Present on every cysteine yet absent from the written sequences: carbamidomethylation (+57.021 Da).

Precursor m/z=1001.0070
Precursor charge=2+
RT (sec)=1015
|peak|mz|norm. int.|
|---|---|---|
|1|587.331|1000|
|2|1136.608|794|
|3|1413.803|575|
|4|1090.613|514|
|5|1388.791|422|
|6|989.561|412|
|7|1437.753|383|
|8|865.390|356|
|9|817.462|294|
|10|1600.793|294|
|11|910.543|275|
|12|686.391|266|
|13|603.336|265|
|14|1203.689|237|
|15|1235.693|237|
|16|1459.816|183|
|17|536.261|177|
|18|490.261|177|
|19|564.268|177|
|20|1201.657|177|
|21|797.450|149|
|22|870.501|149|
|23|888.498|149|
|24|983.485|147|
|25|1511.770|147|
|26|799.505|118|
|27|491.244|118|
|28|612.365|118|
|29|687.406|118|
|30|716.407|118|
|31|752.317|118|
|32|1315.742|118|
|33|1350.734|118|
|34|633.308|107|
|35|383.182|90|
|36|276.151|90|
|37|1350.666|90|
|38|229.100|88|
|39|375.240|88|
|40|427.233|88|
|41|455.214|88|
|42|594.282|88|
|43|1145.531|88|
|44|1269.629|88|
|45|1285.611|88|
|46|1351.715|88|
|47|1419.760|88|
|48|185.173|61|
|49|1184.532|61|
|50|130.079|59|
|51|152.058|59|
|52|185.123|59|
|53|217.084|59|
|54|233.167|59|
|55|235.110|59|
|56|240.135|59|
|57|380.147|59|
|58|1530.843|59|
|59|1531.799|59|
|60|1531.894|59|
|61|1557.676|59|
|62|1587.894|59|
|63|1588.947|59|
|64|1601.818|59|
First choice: IASEYSDVFTATILDVEK
ID confidence: confident
Elemental formula: C90H141N19O32; Mass error: +0.2 ppm; Matched intensity: 38%; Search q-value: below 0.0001; Measured neutral mass: 1999.999 Da; Residues whose order the peaks leave open: I1-E4, D15-V16, E17-K18
Marked peaks: 276.15 y2, 603.34 y5, 716.41 y6, 817.46 y7, 888.50 y8, 989.56 y9, 1136.61 y10, 1235.69 y11, 1350.73 y12, 1437.75 y13, 1600.79 y14, 564.27 b5, 865.39 b8, 1184.53 b11, 1285.61 b12, 1511.77 b14, 870.50 y8-H2O, 1419.76 y13-H2O, 380.15 internal SEY

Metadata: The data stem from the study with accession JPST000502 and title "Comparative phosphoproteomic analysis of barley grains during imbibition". Embryos from imbibed half-grains were extracted in 8 M urea, digested with Lys-C and trypsin, and SDB-XC desalted. Phosphopeptides were enriched by HAMMOC titania tips and analysed by LC-MS/MS on a TripleTOF 5600. Recorded for this sample: organism: Hordeum vulgare; strain: Golden Promise; material: embryo; extract: phosphopeptide enrichment (HAMMOC, titania). The protease here was trypsin. Analysis was carried out on TripleTOF 5600.